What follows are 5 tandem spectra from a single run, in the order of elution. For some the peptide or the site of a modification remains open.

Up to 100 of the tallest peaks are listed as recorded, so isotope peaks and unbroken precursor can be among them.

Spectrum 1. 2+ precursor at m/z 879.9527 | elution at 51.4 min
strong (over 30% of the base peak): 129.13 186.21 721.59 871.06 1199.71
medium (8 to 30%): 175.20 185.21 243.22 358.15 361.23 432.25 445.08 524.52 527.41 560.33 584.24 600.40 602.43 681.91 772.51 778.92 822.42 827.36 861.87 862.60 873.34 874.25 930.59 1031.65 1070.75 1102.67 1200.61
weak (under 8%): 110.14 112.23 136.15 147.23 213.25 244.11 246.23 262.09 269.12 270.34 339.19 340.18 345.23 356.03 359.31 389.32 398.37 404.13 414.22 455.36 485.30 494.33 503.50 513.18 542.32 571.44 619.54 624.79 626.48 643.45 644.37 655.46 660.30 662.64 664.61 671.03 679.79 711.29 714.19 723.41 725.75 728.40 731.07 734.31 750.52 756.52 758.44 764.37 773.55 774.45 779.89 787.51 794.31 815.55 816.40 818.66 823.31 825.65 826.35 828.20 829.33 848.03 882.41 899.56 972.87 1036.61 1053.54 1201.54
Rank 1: DSN[Deamidated]GGKPATGTGIGLAVSR (95%)
Monoisotopic mass: 1757.8908 Da | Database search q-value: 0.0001
Assigned peaks:
m/z 1199.71: y13
m/z 871.06: prec-H2O(2+)
m/z 721.59: y16(2+)
m/z 778.92: y17(2+)
m/z 175.20: y1
m/z 560.33: b6
m/z 1200.61: y13 iso1
m/z 432.25: b5 or y4
m/z 527.41: y5-H2O
m/z 358.15: b4-NH3
m/z 822.42: y18(2+)
m/z 930.59: y10
m/z 1031.65: y11
m/z 602.43: y6
m/z 600.40: y13(2+)
m/z 361.23: y3
m/z 1102.67: y12
m/z 185.21: b2-H2O
m/z 772.51: y8
m/z 829.33: b9
m/z 542.32: b6-H2O
m/z 404.13: a5
m/z 359.31: b4-NH3 iso1
m/z 728.40: b8
m/z 711.29: b8-NH3

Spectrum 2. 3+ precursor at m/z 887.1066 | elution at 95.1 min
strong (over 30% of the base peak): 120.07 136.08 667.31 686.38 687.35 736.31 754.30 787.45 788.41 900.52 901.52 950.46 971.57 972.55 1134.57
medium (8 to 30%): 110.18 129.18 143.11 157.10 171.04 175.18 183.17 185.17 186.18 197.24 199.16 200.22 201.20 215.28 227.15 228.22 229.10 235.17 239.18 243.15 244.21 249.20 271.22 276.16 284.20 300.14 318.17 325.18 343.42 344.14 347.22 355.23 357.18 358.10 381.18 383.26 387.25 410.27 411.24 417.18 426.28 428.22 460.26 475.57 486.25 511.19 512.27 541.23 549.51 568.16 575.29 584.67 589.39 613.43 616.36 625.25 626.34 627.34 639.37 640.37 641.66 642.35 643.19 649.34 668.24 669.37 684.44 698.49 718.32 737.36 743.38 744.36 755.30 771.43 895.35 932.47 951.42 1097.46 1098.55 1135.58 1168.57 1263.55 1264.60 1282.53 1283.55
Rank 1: [Carbamyl]-DHDTGVSPVFAGGIEYAITPEIATR (40%)
Assigned peaks:
m/z 686.38: y6
m/z 787.45: y7
m/z 900.52: y8
m/z 971.57: y9
m/z 136.08: immonium Y
m/z 120.07: immonium F
m/z 687.35: y6 iso1
m/z 788.41: y7 iso1
m/z 1134.57: y10
m/z 754.30: b15-H2O(2+)
m/z 901.52: y8 iso1
m/z 972.55: y9 iso1
m/z 1135.58: y10 iso1
m/z 460.26: y4
m/z 175.18: y1
m/z 1263.55: y11
m/z 642.35: b13(2+)
m/z 1264.60: y11 iso1
m/z 347.22: y3
m/z 110.18: immonium H
m/z 512.27: b4
m/z 276.16: y2
m/z 589.39: y5
m/z 157.10: y1-H2O

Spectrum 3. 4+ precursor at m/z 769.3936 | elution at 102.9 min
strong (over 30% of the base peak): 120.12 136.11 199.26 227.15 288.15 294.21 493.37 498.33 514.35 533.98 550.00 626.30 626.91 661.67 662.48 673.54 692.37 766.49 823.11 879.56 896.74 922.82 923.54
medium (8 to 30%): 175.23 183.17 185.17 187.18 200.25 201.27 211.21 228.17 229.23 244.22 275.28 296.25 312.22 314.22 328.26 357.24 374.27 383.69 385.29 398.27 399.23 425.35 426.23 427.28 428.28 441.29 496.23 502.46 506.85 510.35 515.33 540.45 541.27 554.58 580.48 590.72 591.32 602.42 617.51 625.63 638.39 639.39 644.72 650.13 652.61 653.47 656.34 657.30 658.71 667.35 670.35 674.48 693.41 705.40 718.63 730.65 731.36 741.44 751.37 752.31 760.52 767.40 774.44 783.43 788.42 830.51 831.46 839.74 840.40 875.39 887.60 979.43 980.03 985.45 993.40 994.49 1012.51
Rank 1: M[Oxidation]KDTTVPLTLISLLADGEFHSGEQLGER via the M+1 peak (99%)
Monoisotopic mass: 3072.5438 Da | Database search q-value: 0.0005
Assigned peaks:
m/z 120.12: immonium F
m/z 766.49: y14(2+)
m/z 823.11: y15(2+)
m/z 692.37: b6
m/z 922.82: y17(2+)
m/z 673.54: y12(2+)
m/z 879.56: y16(2+)
m/z 875.39: y8
m/z 979.43: y18(2+)
m/z 502.46: b9(2+)
m/z 985.45: b9-H2O
m/z 731.36: y6
m/z 788.42: y7
m/z 1012.51: y9
m/z 693.41: b6 iso1
m/z 602.42: y5
m/z 994.49: y9-H2O
m/z 175.23: y1

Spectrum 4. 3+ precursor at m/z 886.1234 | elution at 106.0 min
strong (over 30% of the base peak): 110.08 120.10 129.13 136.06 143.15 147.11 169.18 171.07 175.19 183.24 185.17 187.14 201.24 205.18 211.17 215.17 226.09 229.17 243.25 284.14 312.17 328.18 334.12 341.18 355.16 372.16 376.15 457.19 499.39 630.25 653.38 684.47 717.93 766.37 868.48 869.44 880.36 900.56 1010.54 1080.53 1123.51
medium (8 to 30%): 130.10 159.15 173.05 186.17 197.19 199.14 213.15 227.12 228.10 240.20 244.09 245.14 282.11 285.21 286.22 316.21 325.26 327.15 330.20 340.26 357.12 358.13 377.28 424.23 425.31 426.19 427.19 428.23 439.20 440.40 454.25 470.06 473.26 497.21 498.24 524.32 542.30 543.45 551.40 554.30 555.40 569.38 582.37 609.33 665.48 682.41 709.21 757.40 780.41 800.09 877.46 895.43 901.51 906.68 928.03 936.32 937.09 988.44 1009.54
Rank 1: QPEAYQWFLEQIQVWGARLHR via the M+1 peak (95%)
Monoisotopic mass: 2654.3506 Da | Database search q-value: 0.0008
Assigned peaks:
m/z 120.10: immonium F
m/z 136.06: immonium Y
m/z 355.16: b3
m/z 175.19: y1
m/z 226.09: b2
m/z 110.08: immonium H
m/z 312.17: y2
m/z 895.43: y7
m/z 159.15: immonium W
m/z 682.41: y11(2+)
m/z 877.46: y7-H2O or y14(2+)
m/z 426.19: b4
m/z 425.31: y3

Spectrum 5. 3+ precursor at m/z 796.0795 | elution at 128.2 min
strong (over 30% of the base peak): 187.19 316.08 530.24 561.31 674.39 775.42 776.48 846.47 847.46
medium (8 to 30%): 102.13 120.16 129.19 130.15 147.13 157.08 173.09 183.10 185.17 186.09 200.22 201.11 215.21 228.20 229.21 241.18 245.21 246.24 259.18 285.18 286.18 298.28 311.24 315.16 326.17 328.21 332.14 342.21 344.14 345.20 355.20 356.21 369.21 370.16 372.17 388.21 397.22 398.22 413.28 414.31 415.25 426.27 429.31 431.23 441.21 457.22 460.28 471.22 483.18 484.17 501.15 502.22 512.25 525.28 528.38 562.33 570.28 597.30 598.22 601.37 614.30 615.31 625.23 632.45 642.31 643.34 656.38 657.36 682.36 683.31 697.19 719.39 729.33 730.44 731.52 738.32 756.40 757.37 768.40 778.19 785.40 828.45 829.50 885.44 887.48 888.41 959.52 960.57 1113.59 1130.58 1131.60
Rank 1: [Formyl]-ASEVDLLEEELGNLATLTDVVK (80%) / AS[Formyl]EVDLLEEELGNLATLTDVVK (5%)
The fragments leave the site open.
Assigned peaks (best match):
m/z 846.47: y8
m/z 775.42: y7
m/z 316.08: b3
m/z 776.48: y7 iso1
m/z 847.46: y8 iso1
m/z 674.39: y6
m/z 187.19: b2
m/z 561.31: y5
m/z 530.24: b5
m/z 1130.58: y11
m/z 246.24: y2
m/z 643.34: b6
m/z 229.21: y2-NH3
m/z 147.13: y1
m/z 415.25: b4
m/z 756.40: b7
m/z 828.45: y8-H2O
m/z 460.28: y4
m/z 512.25: b5-H2O
m/z 959.52: y9
m/z 562.33: y5 iso1
m/z 397.22: b4-H2O
m/z 656.38: y6-H2O
m/z 328.21: y3-NH3
m/z 228.20: y2-H2O
m/z 885.44: b8

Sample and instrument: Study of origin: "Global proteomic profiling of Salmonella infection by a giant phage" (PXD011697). Recorded for this sample: organism: Salmonella enterica serovar Typhimurium; material: cells; medium: M9CA medium with glucose. The peptides result from digestion with trypsin. Measurements were performed with Orbitrap Fusion Lumos as the instrument. Fragment masses are of low resolution, good to about 0.5 m/z.